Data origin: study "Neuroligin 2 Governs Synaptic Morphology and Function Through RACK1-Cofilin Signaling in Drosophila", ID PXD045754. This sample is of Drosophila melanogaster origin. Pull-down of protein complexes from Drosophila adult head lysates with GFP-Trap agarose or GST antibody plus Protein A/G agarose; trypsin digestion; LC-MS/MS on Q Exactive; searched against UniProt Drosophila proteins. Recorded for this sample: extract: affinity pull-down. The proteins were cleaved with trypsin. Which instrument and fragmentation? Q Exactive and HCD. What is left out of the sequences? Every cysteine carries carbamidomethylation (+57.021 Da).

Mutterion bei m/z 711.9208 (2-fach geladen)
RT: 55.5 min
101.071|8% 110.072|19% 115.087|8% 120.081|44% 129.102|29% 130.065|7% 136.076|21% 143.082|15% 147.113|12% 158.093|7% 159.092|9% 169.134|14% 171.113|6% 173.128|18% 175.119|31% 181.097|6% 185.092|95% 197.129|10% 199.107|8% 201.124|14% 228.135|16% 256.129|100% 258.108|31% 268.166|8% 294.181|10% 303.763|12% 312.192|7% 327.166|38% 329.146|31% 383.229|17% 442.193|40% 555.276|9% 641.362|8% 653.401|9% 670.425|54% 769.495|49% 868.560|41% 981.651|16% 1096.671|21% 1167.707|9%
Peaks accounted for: 175.119 = y_1 +R, 670.425 = y_6, 769.495 = y_7 +V, 868.560 = y_8 +V, 981.651 = y_9 +L, 1096.671 = y_10 +D, 1167.707 = y_11 +A, 185.092 = b_2 +(ac)-AA, 256.129 = b_3 +A, 327.166 = b_4 +A, 442.193 = b_5 +D, 555.276 = b_6 +L, 158.093 = y_1-NH3, 653.401 = y_6-NH3, 228.135 = a_3, 115.087 = internal AA-CO, 143.082 = internal AA, 169.134 = internal VP-CO, 171.113 = internal PT-CO, 181.097 = internal PT-H2O, 197.129 = internal VP, 199.107 = internal PT, 258.108 = internal AAD, 294.181 = internal PTL-H2O, 312.192 = internal PTL, 329.146 = internal AAAD, 383.229 = internal PTLA
Top hit: (ac)-AAAADLVVPTLAIR [0.99]
Modified residues: acetylation on the N-terminus
Formula: C64H111N17O19
Precursor mass error: +2.0 ppm
Explained intensity: 77%
Cleavages seen: 8 of 13
Protein match: Eukaryotic translation initiation factor 2A (eIF2A, Q9VNX8)
Protein positions: 2-15
Residues whose order the peaks leave open: A1-A2, P9-I13